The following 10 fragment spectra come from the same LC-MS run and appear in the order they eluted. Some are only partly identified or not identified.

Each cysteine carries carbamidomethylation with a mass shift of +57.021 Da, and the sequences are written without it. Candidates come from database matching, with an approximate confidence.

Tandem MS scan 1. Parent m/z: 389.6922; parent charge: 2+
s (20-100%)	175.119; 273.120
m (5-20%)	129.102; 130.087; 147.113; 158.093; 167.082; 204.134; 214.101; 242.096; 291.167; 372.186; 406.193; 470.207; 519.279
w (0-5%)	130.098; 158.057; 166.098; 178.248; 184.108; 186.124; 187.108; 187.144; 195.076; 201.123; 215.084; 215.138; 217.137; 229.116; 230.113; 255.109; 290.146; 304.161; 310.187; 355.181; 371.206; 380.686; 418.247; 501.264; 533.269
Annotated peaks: 147.113 y1 +K, 204.134 y2 +G, 291.167 y3 +S, 406.193 y4 +D, 519.279 y5 +L, 129.102 y1-H2O, 130.087 y1-NH3, 186.124 y2-H2O, 187.108 y2-NH3, 501.264 y5-H2O, 242.096 b2-H2O, 355.181 b3-H2O, 470.207 b4-H2O, 380.686 parent-H2O++
Peptide matches:
* QMLDSGK (confidence 0.99)
Cleavages seen: 5 of 6

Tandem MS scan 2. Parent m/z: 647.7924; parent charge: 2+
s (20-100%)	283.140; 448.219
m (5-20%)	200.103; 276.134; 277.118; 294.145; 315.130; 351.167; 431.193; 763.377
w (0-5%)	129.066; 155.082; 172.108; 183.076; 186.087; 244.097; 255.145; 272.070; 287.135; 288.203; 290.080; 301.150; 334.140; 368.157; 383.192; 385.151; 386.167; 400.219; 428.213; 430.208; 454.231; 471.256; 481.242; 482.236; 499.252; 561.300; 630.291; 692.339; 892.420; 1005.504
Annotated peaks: 561.300 y5, 692.339 y6 +M, 763.377 y7 +A, 892.420 y8 +E, 1005.504 y9 +L, 290.080 b2 +EC, 272.070 b2-H2O, 385.151 b3-H2O
Peptide matches:
* ECLEAMSQQAK (confidence 0.90)
Cleavages seen: 5 of 10

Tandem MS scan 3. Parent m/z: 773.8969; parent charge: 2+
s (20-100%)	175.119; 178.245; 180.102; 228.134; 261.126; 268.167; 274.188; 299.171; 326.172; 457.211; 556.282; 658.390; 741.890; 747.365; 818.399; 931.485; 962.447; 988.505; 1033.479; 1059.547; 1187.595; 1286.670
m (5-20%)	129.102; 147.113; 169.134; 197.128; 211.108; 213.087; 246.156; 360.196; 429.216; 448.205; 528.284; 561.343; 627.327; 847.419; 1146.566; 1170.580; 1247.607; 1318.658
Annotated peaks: 175.119 y1 +R, 246.156 y2 +A, 747.365 y7, 818.399 y8 +A, 931.485 y9 +L, 988.505 y10 +G, 1059.547 y11 +A, 1187.595 y12 +Q, 1286.670 y13 +V, 261.126 b2 +LM[Oxidation], 360.196 b3 +V, 1170.580 y12-NH3, 197.128 b2-CH4SO, 228.134 VQ internal, 299.171 VQA internal
Peptide matches:
* LM[Oxidation]VQAGLAPSTSEAR (confidence 0.99)
Cleavages seen: 9 of 14

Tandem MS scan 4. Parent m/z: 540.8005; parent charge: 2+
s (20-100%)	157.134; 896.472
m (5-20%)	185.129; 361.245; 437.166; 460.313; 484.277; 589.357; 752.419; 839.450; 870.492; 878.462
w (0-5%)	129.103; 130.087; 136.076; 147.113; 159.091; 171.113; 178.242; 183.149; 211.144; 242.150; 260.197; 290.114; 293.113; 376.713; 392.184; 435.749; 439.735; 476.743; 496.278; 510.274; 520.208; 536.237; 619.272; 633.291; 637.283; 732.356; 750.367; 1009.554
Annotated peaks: 147.113 y1 +K, 260.197 y2 +L, 361.245 y3 +T, 460.313 y4 +V, 589.357 y5 +E, 752.419 y6 +Y, 376.713 y6++, 839.450 y7 +S, 896.472 y8 +G, 1009.554 y9 +L, 185.129 b2 +AL, 242.150 b3 +G, 129.103 y1-H2O, 130.087 y1-NH3, 878.462 y8-H2O, 439.735 y8-H2O++, 496.278 y9-H2O++, 157.134 a2, 171.113 LG internal, 293.113 YE internal, 392.184 YEV internal, 437.166 GSYE internal, 136.076 imm Y
Peptide matches:
* ALGSYEVTLK (confidence 0.99)
Cleavages seen: 9 of 9

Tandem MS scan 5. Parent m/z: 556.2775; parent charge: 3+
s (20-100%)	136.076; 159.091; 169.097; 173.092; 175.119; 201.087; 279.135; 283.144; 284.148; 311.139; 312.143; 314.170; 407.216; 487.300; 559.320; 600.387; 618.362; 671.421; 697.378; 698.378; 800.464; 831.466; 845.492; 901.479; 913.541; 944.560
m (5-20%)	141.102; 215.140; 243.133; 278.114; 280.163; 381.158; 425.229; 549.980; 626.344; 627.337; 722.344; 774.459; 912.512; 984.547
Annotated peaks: 175.119 y1 +R, 559.320 y5, 280.163 y5++, 159.091 imm W
Peptide matches:
* WAGEHGLLDEPSISR (confidence 0.60)
* other (confidence 0.40)
Probable second peptide in the scan: APVAGVAMGLVK (2+), giving 169.097 b2, 618.362 y6, 774.459 y8, 845.492 y9, 944.560 y10

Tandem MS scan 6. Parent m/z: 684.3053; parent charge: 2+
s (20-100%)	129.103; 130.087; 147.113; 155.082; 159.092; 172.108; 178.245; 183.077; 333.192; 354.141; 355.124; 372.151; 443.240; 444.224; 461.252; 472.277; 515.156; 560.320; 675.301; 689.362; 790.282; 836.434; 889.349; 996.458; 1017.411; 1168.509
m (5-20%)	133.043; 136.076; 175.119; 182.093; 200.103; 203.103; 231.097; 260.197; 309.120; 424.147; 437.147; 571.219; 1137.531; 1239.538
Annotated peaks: 147.113 y1 +K, 333.192 y2 +W, 461.252 y3 +Q, 560.320 y4 +V, 689.362 y5 +E, 836.434 y6 +F, 996.458 y7 +C, 1168.509 y9 +GD, 1239.538 y10 +A, 200.103 b2 +QA, 372.151 b4 +GD, 129.103 y1-H2O, 130.087 y1-NH3, 443.240 y3-H2O, 444.224 y3-NH3, 182.093 b2-H2O, 183.077 b2-NH3, 354.141 b4-H2O, 355.124 b4-NH3, 515.156 b5-NH3, 790.282 b7-H2O, 889.349 b8-H2O, 1017.411 b9-H2O, 172.108 a2, 675.301 parent-H2O++, 437.147 CFE internal, 133.043 imm C(cam), 159.092 imm W
Peptide matches:
* QAGDCFEVQWK (confidence 0.99)
Cleavages seen: 9 of 10

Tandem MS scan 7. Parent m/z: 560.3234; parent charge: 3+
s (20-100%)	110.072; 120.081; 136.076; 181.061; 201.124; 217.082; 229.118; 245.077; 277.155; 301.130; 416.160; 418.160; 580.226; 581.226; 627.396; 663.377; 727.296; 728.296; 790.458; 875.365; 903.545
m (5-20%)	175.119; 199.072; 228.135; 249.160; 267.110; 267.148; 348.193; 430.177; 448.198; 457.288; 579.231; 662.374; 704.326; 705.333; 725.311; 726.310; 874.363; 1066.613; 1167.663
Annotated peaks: 457.288 y4, 627.396 y6 +GI, 790.458 y7 +Y, 903.545 y8 +I, 1066.613 y9 +Y, 1167.663 y10 +T, 229.118 b2 +VE, 201.124 a2, 228.135 GIG internal, 136.076 imm Y
Peptide matches:
* VEVALTYIYGIGRPK (confidence 0.99)
Cleavages seen: 7 of 14

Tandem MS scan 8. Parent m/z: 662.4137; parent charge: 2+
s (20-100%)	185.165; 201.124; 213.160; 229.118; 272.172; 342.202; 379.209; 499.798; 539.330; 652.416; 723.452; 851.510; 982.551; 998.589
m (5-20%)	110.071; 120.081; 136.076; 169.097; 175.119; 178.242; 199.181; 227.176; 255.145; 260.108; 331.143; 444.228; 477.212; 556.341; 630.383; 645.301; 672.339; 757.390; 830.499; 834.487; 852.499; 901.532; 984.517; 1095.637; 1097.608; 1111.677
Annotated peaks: 630.383 y6, 830.499 y8 +SL, 901.532 y9 +A, 998.589 y10 +P, 499.798 y10++, 1111.677 y11 +L, 556.341 y11++, 213.160 b2 +LV, 185.165 a2
Peptide matches:
* LVLPASLAVEALK (confidence 0.90)
Cleavages seen: 5 of 12
Probable second peptide in the scan: DLIMQAIPGIPR (2+), giving 175.119 y1, 229.118 b2, 272.172 y2, 342.202 b3, 539.330 y5, 652.416 y6, 672.339 b6, 723.452 y7, 851.510 y8, 982.551 y9, 1095.637 y10

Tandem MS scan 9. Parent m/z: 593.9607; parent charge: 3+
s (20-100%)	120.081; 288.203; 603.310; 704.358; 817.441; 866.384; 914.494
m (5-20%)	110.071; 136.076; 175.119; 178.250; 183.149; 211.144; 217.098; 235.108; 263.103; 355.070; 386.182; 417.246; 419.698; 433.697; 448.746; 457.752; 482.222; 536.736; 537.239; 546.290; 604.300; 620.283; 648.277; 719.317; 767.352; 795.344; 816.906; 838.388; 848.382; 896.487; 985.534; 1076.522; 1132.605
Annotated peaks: 175.119 y1 +R, 288.203 y2 +L, 417.246 y3 +E, 546.290 y4 +E, 603.310 y5 +G, 704.358 y6 +T, 817.441 y7 +L, 914.494 y8 +P, 457.752 y8++, 985.534 y9 +A, 1132.605 y10 +F, 816.906 y14++, 263.103 b2 +FD, 648.277 b5 +FTH, 795.344 b6 +F, 866.384 b7 +A, 433.697 b7++, 482.222 b8++ +P, 1076.522 b9 +L, 896.487 y8-H2O, 448.746 y8-H2O++, 235.108 a2, 620.283 a5, 767.352 a6, 838.388 a7, 183.149 PL-CO internal, 211.144 PL internal, 386.182 FTH internal, 110.071 imm H, 120.081 imm F
Peptide matches:
* FDFTHFAPLTGEELR (confidence 0.99)
Cleavages seen: 12 of 14

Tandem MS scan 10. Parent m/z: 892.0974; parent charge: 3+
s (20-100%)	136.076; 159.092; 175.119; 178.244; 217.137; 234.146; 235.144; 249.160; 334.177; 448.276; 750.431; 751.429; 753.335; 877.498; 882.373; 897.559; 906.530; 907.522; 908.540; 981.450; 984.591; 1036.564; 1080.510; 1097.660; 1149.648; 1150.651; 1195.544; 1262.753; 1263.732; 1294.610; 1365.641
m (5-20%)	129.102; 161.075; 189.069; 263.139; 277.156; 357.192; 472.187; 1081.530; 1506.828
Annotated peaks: 234.146 y2 +SK, 448.276 y4 +TI, 877.498 y8, 263.139 b2 +YV, 334.177 b3 +A, 129.102 y1-H2O, 235.144 a2, 136.076 imm Y
Peptide matches:
* YVANAFGYYNVGYDEATQTVTISK (confidence 0.60)
* other (confidence 0.40)

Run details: Source organism: Moorella thermoacetica ATCC 39073. Sample details: strain: ATCC 39073. The digest was prepared with trypsin. Which instrument and fragmentation? Orbitrap Fusion Lumos and HCD.